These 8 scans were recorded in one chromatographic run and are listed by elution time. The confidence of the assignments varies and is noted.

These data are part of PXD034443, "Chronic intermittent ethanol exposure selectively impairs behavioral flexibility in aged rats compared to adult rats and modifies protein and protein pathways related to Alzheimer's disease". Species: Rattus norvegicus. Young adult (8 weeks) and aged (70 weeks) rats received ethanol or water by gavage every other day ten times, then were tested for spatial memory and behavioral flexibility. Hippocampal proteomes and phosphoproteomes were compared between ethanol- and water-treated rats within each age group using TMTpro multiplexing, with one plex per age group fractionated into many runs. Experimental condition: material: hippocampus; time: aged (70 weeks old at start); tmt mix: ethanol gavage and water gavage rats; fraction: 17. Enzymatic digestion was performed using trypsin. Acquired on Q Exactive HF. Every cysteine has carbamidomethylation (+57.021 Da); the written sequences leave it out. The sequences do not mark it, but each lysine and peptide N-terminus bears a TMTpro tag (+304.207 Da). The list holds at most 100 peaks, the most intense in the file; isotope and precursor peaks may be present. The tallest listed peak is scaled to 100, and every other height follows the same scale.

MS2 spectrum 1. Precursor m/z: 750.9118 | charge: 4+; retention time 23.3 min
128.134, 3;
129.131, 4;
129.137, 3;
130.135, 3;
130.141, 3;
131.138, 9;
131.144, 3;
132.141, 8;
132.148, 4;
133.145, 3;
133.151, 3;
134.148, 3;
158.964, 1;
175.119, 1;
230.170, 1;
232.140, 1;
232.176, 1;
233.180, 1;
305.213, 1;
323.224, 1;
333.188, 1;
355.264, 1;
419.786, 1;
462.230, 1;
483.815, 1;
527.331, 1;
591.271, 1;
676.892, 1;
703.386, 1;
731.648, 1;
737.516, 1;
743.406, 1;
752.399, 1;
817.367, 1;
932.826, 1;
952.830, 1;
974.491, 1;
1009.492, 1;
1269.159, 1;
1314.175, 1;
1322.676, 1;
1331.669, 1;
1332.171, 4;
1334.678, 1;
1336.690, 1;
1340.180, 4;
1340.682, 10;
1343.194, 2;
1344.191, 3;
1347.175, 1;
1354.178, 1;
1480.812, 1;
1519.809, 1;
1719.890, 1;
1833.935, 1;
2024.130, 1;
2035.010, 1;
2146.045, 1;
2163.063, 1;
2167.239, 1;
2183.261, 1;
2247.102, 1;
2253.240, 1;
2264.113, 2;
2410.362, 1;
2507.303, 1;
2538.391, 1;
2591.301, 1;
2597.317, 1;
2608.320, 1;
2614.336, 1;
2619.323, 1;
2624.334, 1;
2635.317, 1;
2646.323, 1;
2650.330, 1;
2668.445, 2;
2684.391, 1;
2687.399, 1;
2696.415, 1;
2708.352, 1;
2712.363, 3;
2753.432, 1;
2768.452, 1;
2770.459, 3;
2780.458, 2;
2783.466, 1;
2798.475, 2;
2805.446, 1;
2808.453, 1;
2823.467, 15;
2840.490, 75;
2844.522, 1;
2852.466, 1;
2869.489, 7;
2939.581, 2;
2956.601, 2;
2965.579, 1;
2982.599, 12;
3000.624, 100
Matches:
* KTQSNNAENKRPEEETGR: weak
Measured neutral mass: 2999.618 Da
Matched peaks:
mz,ion
3000.624,parent
131.138,tag reporter
132.141,tag reporter
132.148,tag reporter
129.131,tag reporter
130.135,tag reporter
130.141,tag reporter
133.145,tag reporter
128.134,tag reporter
133.151,tag reporter
134.148,tag reporter
131.144,tag reporter
129.137,tag reporter
2264.113,y17
2668.445,b15
817.367,y7
2035.010,y15
333.188,y3
1519.809,y10
2410.362,b13
462.230,y4
737.516,b1
591.271,y5
175.119,y1
1833.935,y13
483.815,b3²⁺
2163.063,y16
2146.045,y16-NH3
1719.890,y12
2247.102,y17-NH3
974.491,y14²⁺
2167.239,b11-NH3
419.786,b2²⁺
703.386,y9²⁺
232.140,y2
1009.492,y15-NH3²⁺
676.892,b7²⁺
527.331,b4²⁺
305.213,tag ion

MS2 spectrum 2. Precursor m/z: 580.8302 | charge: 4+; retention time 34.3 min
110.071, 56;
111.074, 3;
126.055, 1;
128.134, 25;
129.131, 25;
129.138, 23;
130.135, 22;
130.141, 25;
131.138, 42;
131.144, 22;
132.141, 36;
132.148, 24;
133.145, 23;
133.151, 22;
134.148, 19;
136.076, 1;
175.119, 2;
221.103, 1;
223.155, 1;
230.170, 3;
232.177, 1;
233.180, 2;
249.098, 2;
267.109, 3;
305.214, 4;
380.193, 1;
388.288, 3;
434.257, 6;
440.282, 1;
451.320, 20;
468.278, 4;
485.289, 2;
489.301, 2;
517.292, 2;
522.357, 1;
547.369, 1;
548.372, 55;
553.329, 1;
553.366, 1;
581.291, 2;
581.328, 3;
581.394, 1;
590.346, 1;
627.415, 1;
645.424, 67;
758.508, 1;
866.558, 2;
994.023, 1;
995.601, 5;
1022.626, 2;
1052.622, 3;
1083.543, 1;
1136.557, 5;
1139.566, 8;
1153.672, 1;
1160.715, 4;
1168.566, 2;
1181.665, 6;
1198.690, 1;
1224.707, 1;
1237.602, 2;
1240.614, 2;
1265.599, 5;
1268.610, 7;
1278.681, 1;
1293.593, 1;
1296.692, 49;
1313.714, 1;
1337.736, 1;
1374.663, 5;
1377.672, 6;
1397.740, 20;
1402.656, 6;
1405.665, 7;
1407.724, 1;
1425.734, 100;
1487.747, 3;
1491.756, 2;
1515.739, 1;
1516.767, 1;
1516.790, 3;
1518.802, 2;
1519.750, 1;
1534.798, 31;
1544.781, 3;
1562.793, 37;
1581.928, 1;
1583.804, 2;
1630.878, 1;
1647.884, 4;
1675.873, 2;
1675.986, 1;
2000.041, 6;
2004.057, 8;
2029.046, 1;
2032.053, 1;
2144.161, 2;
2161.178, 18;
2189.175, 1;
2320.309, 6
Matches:
* EKEGEDEHLPPK: very strong
Molecular formula: C84[13C]21H169N19[15N]6O32 | Measured neutral mass: 2319.292 Da | Residues the ladder does not order: none
Matched peaks:
mz,ion
1425.734,b7
645.424,y3
110.071,Imm-H
548.372,y2
1296.692,b6
131.138,tag reporter
1562.793,b8
132.141,tag reporter
1534.798,a8
130.141,tag reporter
129.131,tag reporter
128.134,tag reporter
132.148,tag reporter
129.138,tag reporter
133.145,tag reporter
130.135,tag reporter
131.144,tag reporter
133.151,tag reporter
451.320,y1
1397.740,a7
134.148,tag reporter
2320.309,parent
1181.665,b5
434.257,b1
995.601,b3
1647.884,a9
305.214,tag ion
267.109,int EH
1052.622,b4
111.074,Imm-H isotope
1544.781,b8-H2O
489.301,b3-H2O²⁺
1675.873,b9
866.558,b2
249.098,int EH-H2O
758.508,y4
627.415,y3-H2O
380.193,int EHL
1153.672,a5
1407.724,b7-H2O
1278.681,b6-H2O

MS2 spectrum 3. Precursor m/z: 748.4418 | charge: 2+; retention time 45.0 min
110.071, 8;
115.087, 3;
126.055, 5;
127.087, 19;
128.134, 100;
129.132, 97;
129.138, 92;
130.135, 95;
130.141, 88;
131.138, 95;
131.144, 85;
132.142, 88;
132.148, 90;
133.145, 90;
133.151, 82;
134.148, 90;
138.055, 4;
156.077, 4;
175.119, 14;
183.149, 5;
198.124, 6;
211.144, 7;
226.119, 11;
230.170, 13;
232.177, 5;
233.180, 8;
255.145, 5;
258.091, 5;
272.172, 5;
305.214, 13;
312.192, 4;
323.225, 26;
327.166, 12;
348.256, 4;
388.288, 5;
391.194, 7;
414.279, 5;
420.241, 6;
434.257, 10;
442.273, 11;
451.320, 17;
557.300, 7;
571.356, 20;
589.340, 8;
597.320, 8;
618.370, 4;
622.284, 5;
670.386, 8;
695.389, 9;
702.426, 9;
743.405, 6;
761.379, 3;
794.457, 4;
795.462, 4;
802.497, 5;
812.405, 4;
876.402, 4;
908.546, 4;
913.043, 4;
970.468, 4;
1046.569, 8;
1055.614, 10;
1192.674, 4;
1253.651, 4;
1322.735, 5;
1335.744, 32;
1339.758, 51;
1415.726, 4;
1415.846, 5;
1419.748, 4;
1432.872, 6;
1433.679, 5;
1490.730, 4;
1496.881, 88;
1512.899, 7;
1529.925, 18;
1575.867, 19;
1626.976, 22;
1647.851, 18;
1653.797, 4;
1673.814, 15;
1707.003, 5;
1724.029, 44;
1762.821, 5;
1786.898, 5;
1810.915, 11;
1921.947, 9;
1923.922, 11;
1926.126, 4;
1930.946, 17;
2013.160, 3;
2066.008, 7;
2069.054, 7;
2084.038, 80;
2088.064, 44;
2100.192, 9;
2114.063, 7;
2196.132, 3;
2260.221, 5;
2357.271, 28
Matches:
* HFLVEDK: strong
Molecular formula: C57[13C]14H112N12[15N]4O18 | Measured neutral mass: 1494.869 Da | Residues the ladder does not order: E5-D6
Matched peaks:
mz,ion
128.134,tag reporter
129.132,tag reporter
131.138,tag reporter
130.135,tag reporter
129.138,tag reporter
133.145,tag reporter
134.148,tag reporter
132.148,tag reporter
132.142,tag reporter
130.141,tag reporter
131.144,tag reporter
133.151,tag reporter
451.320,y1
305.214,tag ion
442.273,b1
695.389,y3
702.426,b3
110.071,Imm-H
589.340,b2
414.279,a1
794.457,y4

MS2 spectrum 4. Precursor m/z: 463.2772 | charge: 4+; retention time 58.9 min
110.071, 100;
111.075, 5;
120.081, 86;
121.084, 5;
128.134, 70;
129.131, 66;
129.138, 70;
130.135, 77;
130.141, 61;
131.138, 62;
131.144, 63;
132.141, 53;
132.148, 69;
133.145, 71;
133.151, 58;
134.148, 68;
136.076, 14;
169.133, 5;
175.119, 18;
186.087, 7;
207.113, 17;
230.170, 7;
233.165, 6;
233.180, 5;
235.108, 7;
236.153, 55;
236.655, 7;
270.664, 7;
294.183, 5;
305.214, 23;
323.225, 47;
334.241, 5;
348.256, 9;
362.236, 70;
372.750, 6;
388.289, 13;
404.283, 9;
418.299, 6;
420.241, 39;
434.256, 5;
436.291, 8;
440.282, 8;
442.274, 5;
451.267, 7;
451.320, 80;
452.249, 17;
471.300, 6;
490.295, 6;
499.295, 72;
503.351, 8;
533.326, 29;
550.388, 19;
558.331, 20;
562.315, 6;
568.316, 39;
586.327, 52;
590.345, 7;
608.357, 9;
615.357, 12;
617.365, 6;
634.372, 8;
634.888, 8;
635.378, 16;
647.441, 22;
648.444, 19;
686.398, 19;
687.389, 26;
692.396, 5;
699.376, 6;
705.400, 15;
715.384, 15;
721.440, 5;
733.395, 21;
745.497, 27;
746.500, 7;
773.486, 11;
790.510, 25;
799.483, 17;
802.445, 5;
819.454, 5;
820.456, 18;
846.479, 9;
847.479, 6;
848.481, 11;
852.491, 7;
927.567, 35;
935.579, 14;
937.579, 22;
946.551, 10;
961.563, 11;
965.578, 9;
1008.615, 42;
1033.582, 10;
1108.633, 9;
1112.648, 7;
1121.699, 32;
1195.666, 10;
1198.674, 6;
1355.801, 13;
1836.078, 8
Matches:
* DLTGQVSTPPVK: strong
Molecular formula: C70[13C]14H142N16[15N]4O25 | Measured neutral mass: 1849.080 Da | Residues the ladder does not order: G4-Q5, V6-T8
Matched peaks:
mz,ion
451.320,y1
130.135,tag reporter
133.145,tag reporter
129.138,tag reporter
128.134,tag reporter
132.148,tag reporter
134.148,tag reporter
129.131,tag reporter
131.144,tag reporter
131.138,tag reporter
130.141,tag reporter
133.151,tag reporter
132.141,tag reporter
420.241,b1
533.326,b2
305.214,tag ion
647.441,y3
550.388,y2
634.372,b3
372.750,y4²⁺
617.365,parent³⁺
819.454,b5

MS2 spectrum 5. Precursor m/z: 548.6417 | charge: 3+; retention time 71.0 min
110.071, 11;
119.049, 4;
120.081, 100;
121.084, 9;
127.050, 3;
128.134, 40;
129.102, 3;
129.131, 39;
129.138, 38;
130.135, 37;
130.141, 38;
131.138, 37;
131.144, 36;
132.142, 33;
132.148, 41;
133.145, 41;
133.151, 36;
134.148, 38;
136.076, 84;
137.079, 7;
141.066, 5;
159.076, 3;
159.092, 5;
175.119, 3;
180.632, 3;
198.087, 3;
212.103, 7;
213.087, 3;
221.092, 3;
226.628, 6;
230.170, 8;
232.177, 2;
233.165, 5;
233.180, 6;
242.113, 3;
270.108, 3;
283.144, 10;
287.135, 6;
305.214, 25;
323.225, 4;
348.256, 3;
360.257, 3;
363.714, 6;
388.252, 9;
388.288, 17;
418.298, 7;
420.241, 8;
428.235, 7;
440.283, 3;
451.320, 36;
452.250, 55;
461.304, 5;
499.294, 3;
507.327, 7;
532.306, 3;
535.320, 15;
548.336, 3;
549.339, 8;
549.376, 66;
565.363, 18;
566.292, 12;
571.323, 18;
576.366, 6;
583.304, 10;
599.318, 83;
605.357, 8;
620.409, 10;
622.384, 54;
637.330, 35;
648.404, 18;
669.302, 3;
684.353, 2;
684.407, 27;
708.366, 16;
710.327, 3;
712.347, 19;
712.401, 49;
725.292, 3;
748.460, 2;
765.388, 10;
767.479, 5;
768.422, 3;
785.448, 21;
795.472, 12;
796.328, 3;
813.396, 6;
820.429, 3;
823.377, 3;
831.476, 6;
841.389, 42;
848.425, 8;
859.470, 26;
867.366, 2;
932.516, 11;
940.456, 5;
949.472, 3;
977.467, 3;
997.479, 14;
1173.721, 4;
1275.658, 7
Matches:
* M[Oxidation]FIFYGNK: very strong
Molecular formula: C66[13C]14H120N12[15N]4O18S | Measured neutral mass: 1642.903 Da | Residues the ladder does not order: none
Matched peaks:
mz,ion
120.081,Imm-F
136.076,Imm-Y
599.318,b2
452.250,b1
622.384,y3
712.401,b3
132.148,tag reporter
133.145,tag reporter
128.134,tag reporter
129.131,tag reporter
134.148,tag reporter
129.138,tag reporter
130.141,tag reporter
130.135,tag reporter
131.138,tag reporter
131.144,tag reporter
451.320,y1
133.151,tag reporter
132.142,tag reporter
684.407,a3
859.470,b4
305.214,tag ion
785.448,y4
565.363,y2
648.404,b3-CH4SO
571.323,a2
535.320,b2-CH4SO
795.472,b4-CH4SO
932.516,y5
121.084,Imm-F isotope
605.357,y3-NH3
137.079,Imm-Y isotope
831.476,a4
221.092,int YG
768.422,y4-NH3

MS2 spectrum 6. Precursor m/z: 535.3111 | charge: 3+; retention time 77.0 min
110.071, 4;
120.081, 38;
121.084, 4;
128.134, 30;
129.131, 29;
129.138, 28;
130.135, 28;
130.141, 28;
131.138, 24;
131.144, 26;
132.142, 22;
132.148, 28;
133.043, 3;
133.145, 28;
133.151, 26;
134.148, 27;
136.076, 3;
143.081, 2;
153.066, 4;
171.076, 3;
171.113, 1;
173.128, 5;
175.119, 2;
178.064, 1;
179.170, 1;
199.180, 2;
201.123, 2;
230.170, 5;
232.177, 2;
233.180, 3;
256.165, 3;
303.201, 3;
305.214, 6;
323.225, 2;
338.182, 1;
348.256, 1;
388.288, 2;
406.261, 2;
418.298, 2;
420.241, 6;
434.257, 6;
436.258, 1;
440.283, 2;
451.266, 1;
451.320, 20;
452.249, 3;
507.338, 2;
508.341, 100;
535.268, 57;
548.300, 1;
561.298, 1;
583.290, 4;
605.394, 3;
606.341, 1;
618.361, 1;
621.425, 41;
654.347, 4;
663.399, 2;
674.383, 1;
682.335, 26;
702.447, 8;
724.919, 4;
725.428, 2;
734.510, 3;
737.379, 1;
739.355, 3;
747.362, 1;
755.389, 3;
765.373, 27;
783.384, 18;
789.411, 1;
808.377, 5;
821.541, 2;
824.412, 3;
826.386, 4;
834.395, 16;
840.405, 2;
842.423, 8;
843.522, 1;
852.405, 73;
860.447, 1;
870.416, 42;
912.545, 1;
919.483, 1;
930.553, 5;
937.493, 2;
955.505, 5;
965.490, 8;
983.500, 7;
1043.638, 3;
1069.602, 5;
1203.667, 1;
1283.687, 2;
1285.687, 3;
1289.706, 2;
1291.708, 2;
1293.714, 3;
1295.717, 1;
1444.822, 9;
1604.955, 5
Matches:
* DDFTSIIGK: very strong
Molecular formula: C60[13C]14H120N12[15N]4O22 | Measured neutral mass: 1602.911 Da | Residues the ladder does not order: D2-F3
Matched peaks:
mz,ion
508.341,y2
852.405,b5-H2O
870.416,b5
621.425,y3
120.081,Imm-F
128.134,tag reporter
129.131,tag reporter
129.138,tag reporter
130.135,tag reporter
133.145,tag reporter
132.148,tag reporter
130.141,tag reporter
765.373,b4-H2O
134.148,tag reporter
131.144,tag reporter
682.335,b3
133.151,tag reporter
131.138,tag reporter
132.142,tag reporter
451.320,y1
783.384,b4
965.490,b6-H2O
842.423,a5
983.500,b6
305.214,tag ion
420.241,b1
955.505,a6
173.128,int SI-CO
121.084,Imm-F isotope
654.347,a3
734.510,y4
755.389,a4
821.541,y5
201.123,int SI
171.113,int IG

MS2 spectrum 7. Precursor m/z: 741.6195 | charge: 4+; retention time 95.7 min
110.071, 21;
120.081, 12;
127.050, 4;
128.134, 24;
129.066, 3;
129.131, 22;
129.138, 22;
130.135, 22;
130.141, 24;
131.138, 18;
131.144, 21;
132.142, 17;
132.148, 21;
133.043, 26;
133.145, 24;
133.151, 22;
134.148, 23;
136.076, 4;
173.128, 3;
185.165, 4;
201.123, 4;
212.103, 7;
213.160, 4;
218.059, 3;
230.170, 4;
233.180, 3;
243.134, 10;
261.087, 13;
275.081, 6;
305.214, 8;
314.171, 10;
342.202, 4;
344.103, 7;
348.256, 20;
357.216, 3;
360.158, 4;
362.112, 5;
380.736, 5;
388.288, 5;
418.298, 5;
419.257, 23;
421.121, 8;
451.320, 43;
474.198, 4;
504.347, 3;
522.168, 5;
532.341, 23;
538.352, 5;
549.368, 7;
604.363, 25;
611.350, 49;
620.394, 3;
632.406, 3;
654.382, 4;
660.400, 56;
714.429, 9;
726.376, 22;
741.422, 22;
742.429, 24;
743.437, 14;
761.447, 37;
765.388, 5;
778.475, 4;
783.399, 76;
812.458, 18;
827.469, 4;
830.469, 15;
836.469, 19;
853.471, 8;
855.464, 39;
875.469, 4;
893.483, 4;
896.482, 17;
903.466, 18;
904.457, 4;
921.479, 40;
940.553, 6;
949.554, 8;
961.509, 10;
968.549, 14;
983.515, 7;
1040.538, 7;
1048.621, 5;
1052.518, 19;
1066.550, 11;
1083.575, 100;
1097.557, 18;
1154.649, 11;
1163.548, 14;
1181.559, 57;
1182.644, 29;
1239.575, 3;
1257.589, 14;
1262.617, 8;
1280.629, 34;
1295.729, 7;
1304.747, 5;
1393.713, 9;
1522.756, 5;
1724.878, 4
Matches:
* NLQTCMEVLEALCGGSLGDCK: very strong
Molecular formula: C110[13C]14H209N29[15N]4O41S4 | Measured neutral mass: 2962.449 Da | Residues the ladder does not order: A11-L12
Matched peaks:
mz,ion
783.399,y4
1181.559,b7
660.400,b3
611.350,y2
451.320,y1
921.479,b5
761.447,b4
1280.629,b8
133.043,Imm-C(cam)
128.134,tag reporter
133.145,tag reporter
130.141,tag reporter
134.148,tag reporter
532.341,b2
419.257,b1
129.131,tag reporter
129.138,tag reporter
133.151,tag reporter
130.135,tag reporter
726.376,y3
131.144,tag reporter
132.148,tag reporter
1052.518,b6
1097.557,y8
903.466,b5-H2O
131.138,tag reporter
896.482,y5
132.142,tag reporter
1257.589,y9
1163.548,b7-H2O
314.171,int LEA
243.134,int LE
1393.713,b9
421.121,int CME
305.214,tag ion
1262.617,b8-H2O
1040.538,y7
983.515,y6
275.081,int CGG
522.168,int TCME
765.388,y4-H2O
1522.756,b10
362.112,int CGGS
474.198,int EALC
893.483,a5
185.165,int VL-CO
213.160,int VL
360.158,int MEV
904.457,b5-NH3
201.123,int SL
342.202,int EVL
632.406,a3
173.128,int SL-CO
504.347,a2
218.059,int CG
1239.575,y9-H2O

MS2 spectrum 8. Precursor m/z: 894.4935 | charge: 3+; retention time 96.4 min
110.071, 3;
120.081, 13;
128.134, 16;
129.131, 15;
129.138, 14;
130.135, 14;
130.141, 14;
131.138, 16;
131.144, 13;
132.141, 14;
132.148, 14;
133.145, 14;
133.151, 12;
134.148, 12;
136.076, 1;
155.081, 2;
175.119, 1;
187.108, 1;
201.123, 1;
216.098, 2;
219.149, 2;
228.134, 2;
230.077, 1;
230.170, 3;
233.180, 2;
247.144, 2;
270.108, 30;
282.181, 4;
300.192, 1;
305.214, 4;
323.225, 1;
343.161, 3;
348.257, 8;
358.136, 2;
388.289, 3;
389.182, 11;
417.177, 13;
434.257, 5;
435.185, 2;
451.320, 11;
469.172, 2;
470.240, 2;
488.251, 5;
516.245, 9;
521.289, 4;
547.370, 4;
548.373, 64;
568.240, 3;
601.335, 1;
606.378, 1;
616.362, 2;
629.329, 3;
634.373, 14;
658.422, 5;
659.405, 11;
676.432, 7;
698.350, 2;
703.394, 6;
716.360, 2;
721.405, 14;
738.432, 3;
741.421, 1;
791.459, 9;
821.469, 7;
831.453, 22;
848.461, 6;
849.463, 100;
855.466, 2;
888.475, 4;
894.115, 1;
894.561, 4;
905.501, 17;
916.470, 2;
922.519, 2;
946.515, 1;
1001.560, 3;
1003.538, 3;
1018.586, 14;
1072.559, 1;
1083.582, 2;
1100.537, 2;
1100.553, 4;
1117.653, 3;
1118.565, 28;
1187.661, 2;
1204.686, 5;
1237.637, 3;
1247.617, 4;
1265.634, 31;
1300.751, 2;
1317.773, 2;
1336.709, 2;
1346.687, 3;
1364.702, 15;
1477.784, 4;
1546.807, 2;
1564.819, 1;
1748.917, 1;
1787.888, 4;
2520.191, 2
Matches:
* ESLSQPGDFVLSVLNDQPK: very strong
Molecular formula: C107[13C]14H195N25[15N]4O38 | Measured neutral mass: 2680.459 Da | Residues the ladder does not order: none
Matched peaks:
mz,ion
849.463,b5
548.373,y2
1265.634,b9
270.108,int PGD
1118.565,b8
831.453,b5-H2O
905.501,y5
131.138,tag reporter
128.134,tag reporter
1364.702,b10
129.131,tag reporter
1018.586,y6
634.373,b3
130.141,tag reporter
132.141,tag reporter
129.138,tag reporter
130.135,tag reporter
133.145,tag reporter
132.148,tag reporter
721.405,b4
120.081,Imm-F
131.144,tag reporter
417.177,int PGDF
133.151,tag reporter
134.148,tag reporter
451.320,y1
659.405,y3-NH3
791.459,y4
516.245,int PGDFV
821.469,a5
676.432,y3
703.394,b4-H2O
658.422,y3-H2O
1204.686,y8
434.257,b1
1100.553,b8-H2O
521.289,b2
1477.784,b11
1247.617,b9-H2O
305.214,tag ion
282.181,int VLS-H2O
1001.560,y6-NH3
1003.538,b7
629.329,int PGDFVL
1237.637,a9
343.161,int LND
1346.687,b10-H2O
1117.653,y7
1546.807,b12-H2O
1317.773,y9
1300.751,y9-NH3
228.134,int LN
155.081,int PG
1336.709,a10
1187.661,y8-NH3
219.149,int FV-CO
216.098,int SQ
358.136,int NDQ
247.144,int FV
616.362,b3-H2O
606.378,a3
300.192,int VLS
201.123,int SL
230.077,int ND
946.515,b6
187.108,int SV
1564.819,b12